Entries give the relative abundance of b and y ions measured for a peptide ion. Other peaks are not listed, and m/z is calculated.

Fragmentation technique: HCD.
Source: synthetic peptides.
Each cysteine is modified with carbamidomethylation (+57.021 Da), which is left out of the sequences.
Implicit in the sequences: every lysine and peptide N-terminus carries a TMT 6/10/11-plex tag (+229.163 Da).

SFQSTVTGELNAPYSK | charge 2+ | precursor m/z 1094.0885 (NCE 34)
317.20   17 (b_1)
376.28   48 (y_1)
463.31   30 (y_2)
464.27   22 (b_2)
592.33   22 (b_3)
679.36   13 (b_4)
723.42   100 (y_4)
780.41   30 (b_5)
794.46   30 (y_5)
879.48   35 (b_6)
908.50   26 (y_6)
980.53   22 (b_7)
1021.59   13 (y_7)
1166.59   26 (b_9)
1207.65   22 (y_9)
1279.67   13 (b_10)
1308.70   22 (y_10)
1393.72   22 (b_11)
1464.75   26 (b_12)

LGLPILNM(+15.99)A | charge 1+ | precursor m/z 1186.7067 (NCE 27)
237.09   2 (y_2)
343.25   12 (b_1)
351.13   6 (y_3)
400.28   10 (b_2)
464.22   7 (y_4)
513.36   100 (b_3)
674.35   68 (y_6)
723.50   61 (b_5)
787.44   4 (y_7)
836.58   56 (b_6)
844.46   9 (y_8)
950.62   35 (b_7)
1097.66   14 (b_8)

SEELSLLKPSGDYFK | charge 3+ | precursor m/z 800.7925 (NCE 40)
317.20   21 (b_1)
376.28   63 (y_1)
446.24   33 (b_2)
521.77   1 (y_7^2+)
523.34   24 (y_2)
575.29   73 (b_3)
679.92   42 (b_8^2+)
686.41   56 (y_3)
688.37   47 (b_4)
700.40   20 (y_8^2+)
728.44   2 (b_9^2+)
756.94   6 (y_9^2+)
771.96   2 (b_10^2+)
775.40   86 (b_5)
800.47   24 (b_11^2+)
813.49   3 (y_10^2+)
857.00   7 (y_11^2+)
857.98   26 (b_12^2+)
858.46   31 (y_5)
888.49   56 (b_6)
939.52   4 (b_13^2+)
945.49   15 (y_6)
978.07   2 (y_13^2+)
1001.57   42 (b_7)
1013.05   1 (b_14^2+)
1042.54   100 (y_7)
1399.80   8 (y_8)

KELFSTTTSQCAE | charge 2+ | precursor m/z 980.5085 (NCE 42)
148.06   28 (y_1)
219.10   24 (y_2)
379.13   18 (y_3)
582.86   65 (b_6^2+)
587.43   77 (b_1)
633.38   36 (b_7^2+)
683.90   14 (b_8^2+)
716.47   100 (b_2)
727.42   4 (b_9^2+)
829.55   50 (b_3)
976.62   35 (b_4)
1063.66   24 (b_5)
1164.70   13 (b_6)
1265.75   5 (b_7)
1366.80   3 (b_8)

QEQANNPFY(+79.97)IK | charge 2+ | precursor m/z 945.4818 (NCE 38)
358.23   56 (b_1)
376.28   100 (y_1)
487.27   51 (b_2)
489.36   34 (y_2)
615.33   48 (b_3)
686.37   24 (b_4)
732.39   16 (y_3)
800.41   30 (b_5)
879.46   6 (y_4)
914.45   57 (b_6)
976.51   35 (y_5)
1090.55   5 (y_6)
1158.57   10 (b_8)
1204.60   3 (y_7)
1275.63   3 (y_8)
1401.60   3 (b_9)

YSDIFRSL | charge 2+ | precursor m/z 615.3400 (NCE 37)
132.10   7 (y_1)
219.13   11 (y_2)
375.24   5 (y_3)
393.23   11 (b_1)
480.27   7 (b_2)
506.28   27 (b_6^2+)
522.30   14 (y_4)
549.79   4 (b_7^2+)
595.29   100 (b_3)
635.39   49 (y_5)
708.38   41 (b_4)
750.41   3 (y_6)
837.45   13 (y_7)
855.45   14 (b_5)

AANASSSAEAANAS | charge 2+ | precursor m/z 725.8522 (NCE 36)
106.05   2 (y_1)
177.09   10 (y_2)
291.13   10 (y_3)
301.21   13 (b_1)
362.17   6 (y_4)
372.24   15 (b_2)
486.29   29 (b_3)
557.32   69 (b_4)
644.36   77 (b_5)
731.39   73 (b_6)
818.42   85 (b_7)
889.46   83 (b_8)
1018.50   100 (b_9)
1089.54   56 (b_10)
1160.57   21 (b_11)

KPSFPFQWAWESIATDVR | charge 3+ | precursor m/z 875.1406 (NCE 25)
175.12   9 (y_1)
274.19   74 (y_2)
459.79   10 (b_4^2+)
490.26   7 (y_4)
508.32   8 (b_5^2+)
561.30   12 (y_5)
581.85   16 (b_6^2+)
587.43   10 (b_1)
645.88   61 (b_7^2+)
674.38   11 (y_6)
738.92   61 (b_8^2+)
761.42   19 (y_7)
774.44   72 (b_9^2+)
867.48   32 (b_10^2+)
890.46   32 (y_8)
932.00   42 (b_11^2+)
1032.06   13 (b_13^2+)
1067.58   15 (b_14^2+)
1076.54   42 (y_9)
1147.57   34 (y_10)
1175.62   100 (b_16^2+)
1290.76   12 (b_7)
1333.65   20 (y_11)

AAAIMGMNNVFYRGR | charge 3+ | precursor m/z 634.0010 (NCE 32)
175.12   41 (y_1)
232.14   25 (y_2)
301.21   31 (b_1)
349.69   11 (y_5^2+)
372.24   16 (b_2)
399.22   14 (y_6^2+)
443.28   52 (b_3)
456.25   13 (y_7^2+)
513.27   7 (y_8^2+)
551.30   8 (y_4)
556.37   100 (b_4)
578.79   7 (y_9^2+)
607.30   14 (y_10^2+)
687.41   43 (b_5)
698.37   20 (y_5)
729.36   11 (y_12^2+)
744.43   77 (b_6)
764.88   7 (y_13^2+)
797.44   7 (y_6)
800.40   18 (y_14^2+)
834.93   7 (b_13^2+)
863.44   15 (b_14^2+)
875.47   22 (b_7)
989.51   10 (b_8)
1103.55   6 (b_9)

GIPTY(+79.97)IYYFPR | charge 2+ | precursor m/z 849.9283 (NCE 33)
175.12   8 (y_1)
272.17   38 (y_2)
287.19   36 (b_1)
400.28   100 (b_2)
419.24   23 (y_3)
582.30   7 (y_4)
598.38   3 (b_4)
650.29   7 (y_9^2+)
745.37   5 (y_5)
858.45   4 (y_6)
954.49   10 (b_6)
1101.48   1 (y_7)
1117.55   9 (b_7)
1202.53   3 (y_8)
1280.62   10 (b_8)
1299.58   60 (y_9)
1412.67   4 (y_10)
1427.68   8 (b_9)
1524.74   3 (b_10)

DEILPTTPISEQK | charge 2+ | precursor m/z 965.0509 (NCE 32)
345.20   14 (b_1)
376.28   12 (y_1)
465.78   2 (y_6^2+)
474.24   45 (b_2)
504.33   15 (y_2)
587.32   71 (b_3)
615.35   3 (y_9^2+)
633.38   7 (y_3)
671.89   2 (y_10^2+)
700.41   100 (b_4)
720.41   18 (y_4)
797.46   3 (b_5)
833.49   2 (y_5)
898.51   7 (b_6)
930.55   42 (y_6)
999.56   10 (b_7)
1031.59   9 (y_7)
1132.64   6 (y_8)
1209.69   3 (b_9)
1229.69   87 (y_9)
1342.78   17 (y_10)
1425.77   2 (b_11)
1455.86   4 (y_11)
1553.83   2 (b_12)
1584.90   3 (y_12)